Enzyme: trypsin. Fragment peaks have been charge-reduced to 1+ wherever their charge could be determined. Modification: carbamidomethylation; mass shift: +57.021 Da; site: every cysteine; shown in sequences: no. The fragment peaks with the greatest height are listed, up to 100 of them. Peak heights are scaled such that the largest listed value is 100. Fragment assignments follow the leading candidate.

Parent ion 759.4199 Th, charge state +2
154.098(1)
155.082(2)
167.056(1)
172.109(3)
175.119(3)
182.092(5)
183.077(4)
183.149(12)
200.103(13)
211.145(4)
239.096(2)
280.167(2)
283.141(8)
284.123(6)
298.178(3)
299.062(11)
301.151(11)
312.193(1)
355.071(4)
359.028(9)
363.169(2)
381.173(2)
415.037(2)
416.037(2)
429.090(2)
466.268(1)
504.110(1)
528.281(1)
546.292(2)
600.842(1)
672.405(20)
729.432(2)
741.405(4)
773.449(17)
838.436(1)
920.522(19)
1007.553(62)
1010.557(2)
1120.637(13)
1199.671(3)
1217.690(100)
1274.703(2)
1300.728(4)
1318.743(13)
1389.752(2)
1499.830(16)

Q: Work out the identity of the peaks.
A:
- y1 +R, 175.119
- y6, 672.405
- y7 +T, 773.449
- y8 +F, 920.522
- y9 +S, 1007.553
- y10 +I, 1120.637
- y11 +P, 1217.690
- y12 +T, 1318.743
- b2 +QA, 200.103
- b3 +T, 301.151
- y11-H2O, 1199.671
- y12-H2O, 1300.728
- b2-H2O, 182.092
- b2-NH3, 183.077
- b3-H2O, 283.141
- b3-NH3, 284.123
- b4-NH3, 381.173
- a2, 172.109
- int(PI-CO), 183.149
- int(PI), 211.145
- int(PIS-H2O), 280.167
- int(PIS), 298.178
- int(TPI), 312.193
- int(PISFT), 546.292

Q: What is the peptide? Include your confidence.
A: QATPISFTPTSVLR, 0.99

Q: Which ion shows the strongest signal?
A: The peak at m/z 1217.690 is assigned to y11, which represents the last 11 residues (PISFTPTSVLR), charge 1+.